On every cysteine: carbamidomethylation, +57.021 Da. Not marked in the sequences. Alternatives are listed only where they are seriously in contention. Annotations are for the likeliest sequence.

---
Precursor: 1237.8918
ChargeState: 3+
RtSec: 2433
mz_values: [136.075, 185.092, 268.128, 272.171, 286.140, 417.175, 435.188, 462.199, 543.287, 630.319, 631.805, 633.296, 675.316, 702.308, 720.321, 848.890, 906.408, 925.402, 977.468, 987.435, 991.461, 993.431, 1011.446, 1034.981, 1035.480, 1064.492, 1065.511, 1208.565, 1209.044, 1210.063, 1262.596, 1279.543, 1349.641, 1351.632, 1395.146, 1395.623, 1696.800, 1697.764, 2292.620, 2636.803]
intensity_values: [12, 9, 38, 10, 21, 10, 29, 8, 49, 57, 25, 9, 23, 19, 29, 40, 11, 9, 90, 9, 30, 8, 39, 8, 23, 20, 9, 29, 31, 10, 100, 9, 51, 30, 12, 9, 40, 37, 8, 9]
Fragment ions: 136.075 = imm Y; 185.092 = int(SP); 268.128 = int(PTS-H2O); 272.171 = y2; 286.140 = int(PTS); 435.188 = int(SPSY); 462.199 = int(SPNY); 543.287 = y5; 630.319 = y6; 631.805 = y12++; 675.316 = y13++; 848.890 = y16++; 906.408 = b8-H2O; 977.468 = y9; 991.461 = y19++; 993.431 = b9-H2O; 1011.446 = b9; 1034.981 = y20++; 1064.492 = y10; 1208.565 = y23++; 1262.596 = y12; 1279.543 = b12-NH3; 1349.641 = y13; 1696.800 = y16
Interpretation: YTPTSPNYSPTSPSYSPTSPSYSPTSPSYSPSSPR (0.90)
Precursor error: -0.0 ppm | Protein: DNA-directed RNA polymerase II subunit RPB1 (POLR2A, P24928) | Position in protein: 1776-1810 | Protein's organism: Homo sapiens | Observed mass: 3710.654 Da | Order not fixed by the main ion series: Y1-S9, P10-S12, P13-Y15, P17-S19, P20-Y22, P24-T25, P27-Y29, P31-S33, P34-R35

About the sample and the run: Source species: Homo sapiens. Method used for fragmentation: HCD.